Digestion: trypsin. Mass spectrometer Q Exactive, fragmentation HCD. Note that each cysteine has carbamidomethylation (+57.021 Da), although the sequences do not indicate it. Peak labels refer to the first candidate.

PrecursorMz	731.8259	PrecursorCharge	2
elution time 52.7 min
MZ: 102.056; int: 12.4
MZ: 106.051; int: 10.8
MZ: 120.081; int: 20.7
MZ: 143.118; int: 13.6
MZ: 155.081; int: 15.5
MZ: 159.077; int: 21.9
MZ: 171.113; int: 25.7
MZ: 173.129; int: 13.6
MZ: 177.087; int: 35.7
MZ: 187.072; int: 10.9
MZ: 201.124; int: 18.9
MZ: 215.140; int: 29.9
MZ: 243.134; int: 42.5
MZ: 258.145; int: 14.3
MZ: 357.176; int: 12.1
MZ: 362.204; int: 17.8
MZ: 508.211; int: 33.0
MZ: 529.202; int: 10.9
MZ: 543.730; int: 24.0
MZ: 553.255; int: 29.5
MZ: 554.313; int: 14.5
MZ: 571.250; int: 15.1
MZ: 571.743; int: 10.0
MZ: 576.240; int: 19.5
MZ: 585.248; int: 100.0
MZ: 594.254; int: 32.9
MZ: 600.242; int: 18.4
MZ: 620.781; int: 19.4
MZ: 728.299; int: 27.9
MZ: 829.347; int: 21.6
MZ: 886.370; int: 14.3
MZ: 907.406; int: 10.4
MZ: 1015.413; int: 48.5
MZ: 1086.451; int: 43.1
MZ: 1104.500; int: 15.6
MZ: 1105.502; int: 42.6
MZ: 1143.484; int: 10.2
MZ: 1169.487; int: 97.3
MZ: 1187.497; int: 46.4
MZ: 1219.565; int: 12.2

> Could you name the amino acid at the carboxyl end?
It is serine (S).

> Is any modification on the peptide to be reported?
None to report.

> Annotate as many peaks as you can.
  106.051 y1+ +S
  177.087 y2+ +A
  529.202 b4+
  600.242 b5+ +A
  728.299 b6+ +Q
  829.347 b7+ +T
  886.370 b8+ +G
  1015.413 b9+ +E
  508.211 b9++
  1086.451 b10+ +A
  543.730 b10++
  1187.497 b11+ +T
  594.254 b11++
  159.077 y2-H2O+
  258.145 y3-H2O+
  1169.487 b11-H2O+
  585.248 b11-H2O++
  143.118 internal VA-CO
  171.113 internal VA
  173.129 internal TV-CO
  187.072 internal GE
  201.124 internal TV
  102.056 immonium E
  120.081 immonium F

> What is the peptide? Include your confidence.
FDEHAQTGEATVAS (firm, 99%)

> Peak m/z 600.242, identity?
The signal at m/z 600.242 corresponds to b5+, namely the first 5 residues (FDEHA), charge 1+.

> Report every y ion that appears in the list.
y1 and y2.

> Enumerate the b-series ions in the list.
b4, b5, b6, b7, b8, b9, b10 and b11.

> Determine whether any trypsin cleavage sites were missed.
No.